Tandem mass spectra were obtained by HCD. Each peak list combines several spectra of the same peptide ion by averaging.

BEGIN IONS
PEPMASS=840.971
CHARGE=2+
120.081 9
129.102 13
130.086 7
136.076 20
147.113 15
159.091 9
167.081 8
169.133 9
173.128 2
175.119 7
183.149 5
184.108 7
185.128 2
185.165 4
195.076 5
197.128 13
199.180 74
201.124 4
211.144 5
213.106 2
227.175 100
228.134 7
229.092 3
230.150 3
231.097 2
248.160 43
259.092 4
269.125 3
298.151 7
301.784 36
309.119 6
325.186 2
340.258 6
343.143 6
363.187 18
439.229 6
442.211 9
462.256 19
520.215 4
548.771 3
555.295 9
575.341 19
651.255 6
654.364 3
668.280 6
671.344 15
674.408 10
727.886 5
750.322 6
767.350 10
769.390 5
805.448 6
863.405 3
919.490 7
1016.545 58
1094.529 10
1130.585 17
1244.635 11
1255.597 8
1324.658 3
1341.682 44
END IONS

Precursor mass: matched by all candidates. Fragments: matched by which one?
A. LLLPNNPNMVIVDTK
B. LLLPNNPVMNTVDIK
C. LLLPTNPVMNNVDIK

Choice A, LLLPNNPNMVIVDTK. The number of matched b and y ions is 16 for A, 11 for B and 7 for C.

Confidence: very high
Peak annotations:
mz,ion
129.102,y1-H2O
130.086,y1-NH3
147.113,y1
183.149,internal LP-CO
199.180,a2
211.144,internal LP
227.175,b2
229.092,internal NN
230.150,y2-H2O
248.160,y2
325.186,internal LPN
340.258,b3
343.143,internal PNM
363.187,y3
439.229,internal LPNN
442.211,internal PNMV
462.256,y4
555.295,internal PNMVI
575.341,y5
654.364,internal PNMVIV
668.280,internal PNNPNM
671.344,y12++
674.408,y6
727.886,y13++
805.448,y7
919.490,y8
1016.545,y9
1130.585,y10
1244.635,y11
1324.658,y12-NH3
1341.682,y12